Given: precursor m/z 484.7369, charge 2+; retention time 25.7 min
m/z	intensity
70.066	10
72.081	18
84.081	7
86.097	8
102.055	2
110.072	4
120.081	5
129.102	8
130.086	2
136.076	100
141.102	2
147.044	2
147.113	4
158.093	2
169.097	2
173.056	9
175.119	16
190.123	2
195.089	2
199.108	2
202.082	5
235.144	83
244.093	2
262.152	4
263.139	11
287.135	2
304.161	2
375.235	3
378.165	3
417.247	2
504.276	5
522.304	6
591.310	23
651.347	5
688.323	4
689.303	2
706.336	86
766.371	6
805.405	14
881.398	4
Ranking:
#1 YVDSSLER (0.99)
Modified residues: none
Molecular formula: C41H65N11O16
Precursor error: -1.9 ppm
Explained intensity: 80%
Marked peaks:
70.066	10	n/a
72.081	18	imm(V)
84.081	7	n/a
86.097	8	imm(L/I)
102.055	2	imm(E)
110.072	4	n/a
120.081	5	n/a
129.102	8	n/a
130.086	2	n/a
136.076	100	imm(Y)
141.102	2	n/a
147.044	2	n/a
147.113	4	n/a
158.093	2	y_1-NH3
169.097	2	n/a
173.056	9	n/a
175.119	16	y_1
190.123	2	n/a
195.089	2	n/a
199.108	2	n/a
202.082	5	n/a
235.144	83	a_2
244.093	2	n/a
262.152	4	n/a
263.139	11	b_2
287.135	2	y_2-NH3
304.161	2	y_2
375.235	3	n/a
378.165	3	b_3
417.247	2	y_3
504.276	5	y_4
522.304	6	n/a
591.310	23	y_5
651.347	5	n/a
688.323	4	y_6-H2O
689.303	2	n/a
706.336	86	y_6
766.371	6	n/a
805.405	14	y_7
881.398	4	n/a

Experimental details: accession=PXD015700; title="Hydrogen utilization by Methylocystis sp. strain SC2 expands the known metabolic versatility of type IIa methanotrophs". This sample is of Methylocystis hydrogenophila origin. Conditions of this sample: strain: SC2; material: cells. Digestion enzyme: trypsin. The instrument was Q Exactive.